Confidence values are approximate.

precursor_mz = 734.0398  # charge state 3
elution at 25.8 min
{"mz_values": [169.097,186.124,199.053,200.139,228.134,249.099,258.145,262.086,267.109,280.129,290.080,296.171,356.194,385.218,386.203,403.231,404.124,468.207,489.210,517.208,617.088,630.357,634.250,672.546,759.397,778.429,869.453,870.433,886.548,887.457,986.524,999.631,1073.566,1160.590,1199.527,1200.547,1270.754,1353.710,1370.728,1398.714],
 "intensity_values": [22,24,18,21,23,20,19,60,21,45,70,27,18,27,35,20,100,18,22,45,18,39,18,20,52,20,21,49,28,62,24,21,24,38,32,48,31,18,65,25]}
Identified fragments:
ion	m/z
internal NI-CO	200.139
internal NI	228.134
y2-NH3+	258.145
a2+	262.086
b2+	290.080
internal NIQ	356.194
y3-H2O+	385.218
y3-NH3+	386.203
y3+	403.231
b3+	404.124
a4+	489.210
b4+	517.208
y5+	630.357
y6+	759.397
y13++	778.429
y7-H2O+	869.453
y7-NH3+	870.433
y7+	887.457
y8+	986.524
y9+	1073.566
y10+	1160.590
y12-NH3+	1353.710
y12+	1370.728
Top candidate: C[+57.0215]ENIQK[+57.0215]PLSSVQENIQQK
Match confidence: probable, 90%
Elemental formula: C91H154N28O33S
Precursor mass error: +1.0 ppm
Matched intensity: 67%
Bond coverage: 12 of 17
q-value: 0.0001
Protein: Kinesin-like protein KIF11 (KIF11, P52732)
Species: Homo sapiens
Measured neutral mass: 2199.098 Da
Order not fixed by the main ion series: C1-E2, P7-L8, N14-I15, Q16-K18

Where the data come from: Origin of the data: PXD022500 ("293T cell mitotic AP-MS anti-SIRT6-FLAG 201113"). Taxon: Homo sapiens. Experimental condition: strain: HEK293T; material: cells; treatment: paclitaxel (mitotic arrest); time: mitosis; medium: DMEM with 10% fetal bovine serum; extract: anti-FLAG immunoprecipitation, in-gel digest. Proteins were cut into peptides with trypsin. Instrument and fragmentation method: Q Exactive HF, HCD.